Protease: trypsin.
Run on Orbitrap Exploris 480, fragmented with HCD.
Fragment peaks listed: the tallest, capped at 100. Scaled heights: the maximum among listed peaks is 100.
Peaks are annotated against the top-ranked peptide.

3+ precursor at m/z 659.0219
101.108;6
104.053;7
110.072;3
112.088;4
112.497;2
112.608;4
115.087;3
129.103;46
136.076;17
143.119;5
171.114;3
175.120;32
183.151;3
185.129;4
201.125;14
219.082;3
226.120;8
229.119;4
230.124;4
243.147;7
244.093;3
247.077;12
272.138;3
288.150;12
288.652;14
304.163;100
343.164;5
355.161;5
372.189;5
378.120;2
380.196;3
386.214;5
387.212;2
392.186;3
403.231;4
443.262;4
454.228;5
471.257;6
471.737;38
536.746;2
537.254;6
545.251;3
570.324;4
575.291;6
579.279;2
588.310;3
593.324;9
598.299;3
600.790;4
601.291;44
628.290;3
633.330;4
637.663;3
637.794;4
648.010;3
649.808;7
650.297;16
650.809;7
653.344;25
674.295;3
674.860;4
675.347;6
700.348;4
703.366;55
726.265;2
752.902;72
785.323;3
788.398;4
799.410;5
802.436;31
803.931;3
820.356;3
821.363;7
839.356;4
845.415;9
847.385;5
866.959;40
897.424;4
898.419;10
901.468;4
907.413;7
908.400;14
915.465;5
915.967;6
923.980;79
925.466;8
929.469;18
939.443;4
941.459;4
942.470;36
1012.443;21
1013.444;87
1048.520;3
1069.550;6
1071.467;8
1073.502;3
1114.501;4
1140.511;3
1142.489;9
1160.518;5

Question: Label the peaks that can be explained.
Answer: 304.163 = y2 | 923.980 = y17^2 | 752.902 = y14^2 | 703.366 = y13^2 | 866.959 = y16^2 | 175.120 = y1 | 802.436 = y15^2 | 653.344 = precursor-NH3^3 | 136.076 = imm(Y) | 201.125 = EV-CO internal | 593.324 = y11^2 | 226.120 = b2-NH3 | 243.147 = b2 | 1069.550 = y10-NH3 | 471.257 = b4 | 915.967 = y17-NH3^2 isotope | 101.108 = a1 | 372.189 = b3 | 343.164 = NEV internal | 355.161 = b3-NH3 | 915.465 = y17-NH3^2 | 799.410 = y7-NH3 | 143.119 = VA-CO internal | 454.228 = b4-NH3 | 112.088 = imm(R-NH3) | 403.231 = y3 | 570.324 = b5 | 674.860 = y12^2 | 443.262 = a4 | 229.119 = EV internal | 244.093 = NE internal | 171.114 = VA internal

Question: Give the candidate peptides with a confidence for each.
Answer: KNEVVGYVAQAGRAEVER [confident]